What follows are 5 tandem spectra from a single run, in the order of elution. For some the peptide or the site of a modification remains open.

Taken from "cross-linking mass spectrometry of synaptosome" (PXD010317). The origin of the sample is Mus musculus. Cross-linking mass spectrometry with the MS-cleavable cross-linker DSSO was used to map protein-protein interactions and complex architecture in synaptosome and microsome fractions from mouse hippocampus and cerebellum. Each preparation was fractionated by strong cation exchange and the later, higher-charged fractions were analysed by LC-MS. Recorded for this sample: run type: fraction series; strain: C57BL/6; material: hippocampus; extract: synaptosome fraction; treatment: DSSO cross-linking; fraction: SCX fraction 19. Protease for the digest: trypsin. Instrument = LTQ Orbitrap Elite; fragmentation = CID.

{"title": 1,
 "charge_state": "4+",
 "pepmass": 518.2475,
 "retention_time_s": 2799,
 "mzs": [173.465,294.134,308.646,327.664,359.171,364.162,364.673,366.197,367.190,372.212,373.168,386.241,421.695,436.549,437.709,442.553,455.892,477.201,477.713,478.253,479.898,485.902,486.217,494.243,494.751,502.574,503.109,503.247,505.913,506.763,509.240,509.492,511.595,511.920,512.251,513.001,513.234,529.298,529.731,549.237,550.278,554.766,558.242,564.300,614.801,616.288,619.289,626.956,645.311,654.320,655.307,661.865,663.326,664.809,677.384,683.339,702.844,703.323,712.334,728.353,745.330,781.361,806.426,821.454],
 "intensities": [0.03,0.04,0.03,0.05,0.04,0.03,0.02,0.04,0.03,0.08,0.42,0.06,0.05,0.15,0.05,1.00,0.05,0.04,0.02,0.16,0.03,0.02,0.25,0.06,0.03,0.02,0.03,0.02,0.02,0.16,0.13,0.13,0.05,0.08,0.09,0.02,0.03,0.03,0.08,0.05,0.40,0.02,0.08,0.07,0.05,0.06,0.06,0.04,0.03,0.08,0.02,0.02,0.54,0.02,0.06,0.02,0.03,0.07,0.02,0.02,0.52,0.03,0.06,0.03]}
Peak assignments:
ion	m/z
b5++	308.646
b6-H2O++	364.162
y10+++	367.190
y6++	372.212
b6++	373.168
b7++	421.695
y12+++	442.553
y8++	478.253
b8++	486.217
y9++	506.763
b9++	529.731
b10-H2O++	549.237
y10++	550.278
b10++	558.242
y11++	614.801
b5	616.288
y12-H2O++	654.320
y12++	663.326
b6	745.330
Shortlist: {"LRDAC(cam)EPESGPDPS(fo)TVRR": "less likely", "LRDAC(cam)EPESGPDPST(fo)VRR": "less likely"}

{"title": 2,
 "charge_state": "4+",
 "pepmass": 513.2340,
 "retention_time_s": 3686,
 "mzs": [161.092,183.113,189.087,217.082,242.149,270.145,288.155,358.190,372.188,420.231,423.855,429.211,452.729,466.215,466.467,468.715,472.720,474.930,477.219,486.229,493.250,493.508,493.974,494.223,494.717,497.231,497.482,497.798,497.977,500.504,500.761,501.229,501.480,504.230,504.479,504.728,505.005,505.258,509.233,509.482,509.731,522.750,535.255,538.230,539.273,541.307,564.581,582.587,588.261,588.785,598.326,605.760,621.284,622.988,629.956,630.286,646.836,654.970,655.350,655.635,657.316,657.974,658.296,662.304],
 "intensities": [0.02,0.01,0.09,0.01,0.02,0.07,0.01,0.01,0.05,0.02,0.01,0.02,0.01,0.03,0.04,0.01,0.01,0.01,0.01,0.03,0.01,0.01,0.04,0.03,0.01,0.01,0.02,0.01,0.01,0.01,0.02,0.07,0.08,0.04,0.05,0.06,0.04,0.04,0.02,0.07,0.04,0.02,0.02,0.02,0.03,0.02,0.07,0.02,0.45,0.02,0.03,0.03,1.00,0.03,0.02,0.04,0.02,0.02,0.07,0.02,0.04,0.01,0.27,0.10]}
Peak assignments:
ion	m/z
a2	161.092
b2	189.087
b3-H2O	270.145
b3	288.155
y3	420.231
y15++++	466.215
y15++++ iso1	466.467
y4	535.255
y13+++	564.581
y14+++	588.261
y9++	588.785
y15+++	621.284
y16+++	654.970
y10++	657.316
Shortlist: {"STVASC(cam)MHRQET(fo)VDC(cam)LK": "more likely than not"}

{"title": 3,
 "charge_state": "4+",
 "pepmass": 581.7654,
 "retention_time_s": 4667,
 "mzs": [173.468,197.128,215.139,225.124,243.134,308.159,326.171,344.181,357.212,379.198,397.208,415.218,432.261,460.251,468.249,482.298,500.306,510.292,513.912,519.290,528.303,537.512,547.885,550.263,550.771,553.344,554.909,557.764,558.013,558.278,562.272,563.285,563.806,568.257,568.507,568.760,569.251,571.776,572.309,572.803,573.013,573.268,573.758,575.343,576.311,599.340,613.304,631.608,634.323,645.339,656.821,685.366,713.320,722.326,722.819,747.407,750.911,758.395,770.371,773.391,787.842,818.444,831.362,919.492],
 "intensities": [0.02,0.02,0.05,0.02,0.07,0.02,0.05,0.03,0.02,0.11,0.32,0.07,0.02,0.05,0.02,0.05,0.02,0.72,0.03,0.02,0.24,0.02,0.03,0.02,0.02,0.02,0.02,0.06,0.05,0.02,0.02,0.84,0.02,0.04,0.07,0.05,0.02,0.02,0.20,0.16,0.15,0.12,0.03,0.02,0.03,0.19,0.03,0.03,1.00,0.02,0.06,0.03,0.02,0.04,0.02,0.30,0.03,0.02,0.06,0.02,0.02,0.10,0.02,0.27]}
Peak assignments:
ion	m/z
y4	432.261
y5	519.290
y6	576.311
b17+++	631.608
y7-H2O	645.339
b12-H2O++	713.320
b12++	722.326
b13++	787.842
b14++	831.362
Shortlist: {"IHDLREQMMN(deam)SSMSSGSGSLR": "about even", "IHDLREQ(deam)MMNSSMSSGSGSLR": "less likely"}

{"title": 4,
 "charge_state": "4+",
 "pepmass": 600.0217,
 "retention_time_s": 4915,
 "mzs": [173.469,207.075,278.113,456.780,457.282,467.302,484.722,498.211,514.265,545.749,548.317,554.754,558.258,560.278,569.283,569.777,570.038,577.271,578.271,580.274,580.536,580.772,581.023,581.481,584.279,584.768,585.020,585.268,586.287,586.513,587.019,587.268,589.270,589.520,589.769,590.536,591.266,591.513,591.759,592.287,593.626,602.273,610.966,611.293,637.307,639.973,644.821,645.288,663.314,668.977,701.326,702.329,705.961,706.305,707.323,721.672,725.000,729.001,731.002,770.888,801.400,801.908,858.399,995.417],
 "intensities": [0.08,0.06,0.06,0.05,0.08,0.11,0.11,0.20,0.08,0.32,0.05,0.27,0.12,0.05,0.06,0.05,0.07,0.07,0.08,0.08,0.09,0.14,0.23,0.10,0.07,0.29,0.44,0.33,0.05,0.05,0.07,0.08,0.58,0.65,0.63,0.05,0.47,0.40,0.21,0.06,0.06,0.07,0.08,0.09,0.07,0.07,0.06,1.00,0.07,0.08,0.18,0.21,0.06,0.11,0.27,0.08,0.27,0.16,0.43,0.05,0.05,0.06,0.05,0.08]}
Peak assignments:
ion	m/z
b1	207.075
b2	278.113
y10++	484.722
b9++	498.211
b10-H2O++	545.749
b10++	554.754
y11++	558.258
y6	586.287
b11-H2O++	589.270
b11-H2O++ iso1	589.769
y18+++	610.966
y19+++	639.973
y13++	645.288
y20+++	668.977
y7-NH3	706.305
y21+++	707.323
y22+++	731.002
b9	995.417
Shortlist: {"(carb)-YADSSGRNTLSSFSSAHMGGHGK": "less likely"}

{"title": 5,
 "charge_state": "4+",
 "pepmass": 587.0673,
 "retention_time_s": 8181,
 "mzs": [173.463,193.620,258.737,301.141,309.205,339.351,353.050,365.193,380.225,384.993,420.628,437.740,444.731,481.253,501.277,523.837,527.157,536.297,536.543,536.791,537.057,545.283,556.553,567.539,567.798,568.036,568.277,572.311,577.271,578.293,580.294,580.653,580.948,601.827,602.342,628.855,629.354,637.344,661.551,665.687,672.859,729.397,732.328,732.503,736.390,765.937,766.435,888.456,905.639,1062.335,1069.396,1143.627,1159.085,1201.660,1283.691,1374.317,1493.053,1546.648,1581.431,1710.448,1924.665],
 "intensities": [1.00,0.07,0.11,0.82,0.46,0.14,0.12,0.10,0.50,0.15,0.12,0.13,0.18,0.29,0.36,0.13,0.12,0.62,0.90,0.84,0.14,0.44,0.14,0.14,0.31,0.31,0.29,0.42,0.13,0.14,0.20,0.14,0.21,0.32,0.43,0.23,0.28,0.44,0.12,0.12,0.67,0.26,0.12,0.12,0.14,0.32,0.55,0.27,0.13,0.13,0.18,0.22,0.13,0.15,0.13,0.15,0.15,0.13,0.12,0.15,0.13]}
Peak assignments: nothing assigned
Shortlist: unknown